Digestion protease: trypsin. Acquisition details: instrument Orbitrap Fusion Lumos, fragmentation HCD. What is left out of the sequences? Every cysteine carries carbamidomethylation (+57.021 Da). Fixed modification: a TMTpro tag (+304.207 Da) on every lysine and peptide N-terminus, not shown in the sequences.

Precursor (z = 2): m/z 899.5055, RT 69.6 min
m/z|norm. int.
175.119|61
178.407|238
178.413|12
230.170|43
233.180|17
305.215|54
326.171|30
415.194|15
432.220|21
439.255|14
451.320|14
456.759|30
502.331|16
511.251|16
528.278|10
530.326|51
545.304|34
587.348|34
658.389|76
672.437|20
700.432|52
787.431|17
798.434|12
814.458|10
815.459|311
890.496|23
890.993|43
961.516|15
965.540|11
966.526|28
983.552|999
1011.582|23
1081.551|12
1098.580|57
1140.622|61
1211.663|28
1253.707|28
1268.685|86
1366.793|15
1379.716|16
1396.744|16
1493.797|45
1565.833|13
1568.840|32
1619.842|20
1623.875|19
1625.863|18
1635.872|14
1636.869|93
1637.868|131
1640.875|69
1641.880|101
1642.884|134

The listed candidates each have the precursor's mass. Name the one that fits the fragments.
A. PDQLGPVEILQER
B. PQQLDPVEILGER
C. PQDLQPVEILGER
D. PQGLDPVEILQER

Option D.

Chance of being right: 99%
Marked peaks:
175.119,y1
432.220,y3
545.304,y4
658.389,y5
787.431,y6
983.552,y8
1098.580,y9
1211.663,y10
1268.685,y11
1396.744,y12
530.326,b2
587.348,b3
700.432,b4
815.459,b5
1011.582,b7
1140.622,b8
1253.707,b9
1366.793,b10
415.194,y3-NH3
528.278,y4-NH3
965.540,y8-H2O
966.526,y8-NH3
1081.551,y9-NH3
1379.716,y12-NH3
798.434,b5-NH3
502.331,a2
672.437,a4
890.496,p-H2O²⁺
890.993,p-NH3²⁺
326.171,internal LDP
439.255,internal PVEI
305.215,intact tag